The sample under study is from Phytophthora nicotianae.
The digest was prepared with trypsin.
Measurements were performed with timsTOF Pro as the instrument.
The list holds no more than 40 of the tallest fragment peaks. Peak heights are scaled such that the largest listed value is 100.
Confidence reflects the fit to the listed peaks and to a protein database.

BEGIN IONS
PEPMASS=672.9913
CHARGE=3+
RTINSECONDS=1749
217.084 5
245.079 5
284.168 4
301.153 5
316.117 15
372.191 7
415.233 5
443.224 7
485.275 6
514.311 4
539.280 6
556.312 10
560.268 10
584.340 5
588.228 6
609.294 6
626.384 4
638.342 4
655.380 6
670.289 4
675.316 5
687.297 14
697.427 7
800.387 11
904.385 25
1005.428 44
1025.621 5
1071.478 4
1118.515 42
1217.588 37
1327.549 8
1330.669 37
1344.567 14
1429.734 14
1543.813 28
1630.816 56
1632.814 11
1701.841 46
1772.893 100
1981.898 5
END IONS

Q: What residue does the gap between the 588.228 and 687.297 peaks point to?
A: The separation is 99.069, consistent with valine (V) at residue mass 99.068.

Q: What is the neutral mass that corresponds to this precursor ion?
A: It is 2015.952 Da, since (m/z − 1.00728) × 3 gives that value.

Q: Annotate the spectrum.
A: 217.084 = a2, 245.079 = b2, 284.168 = y2, 301.153 = int SNV, 316.117 = b3, 372.191 = int ASNV, 588.228 = b6, 609.294 = y10^2+, 675.316 = y5, 687.297 = b7, 800.387 = b8, 904.385 = y7, 1005.428 = y8, 1118.515 = y9, 1217.588 = y10, 1330.669 = y11, 1429.734 = y12, 1630.816 = y14, 1701.841 = y15, 1772.893 = y16

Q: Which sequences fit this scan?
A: DEAASNVIVLTNDDFEHK
Confidence: almost certain

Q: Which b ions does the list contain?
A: b2, b3, b6, b7 and b8.

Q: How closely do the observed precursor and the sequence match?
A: A theoretical m/z of 672.9885 puts the error at +4.2 ppm.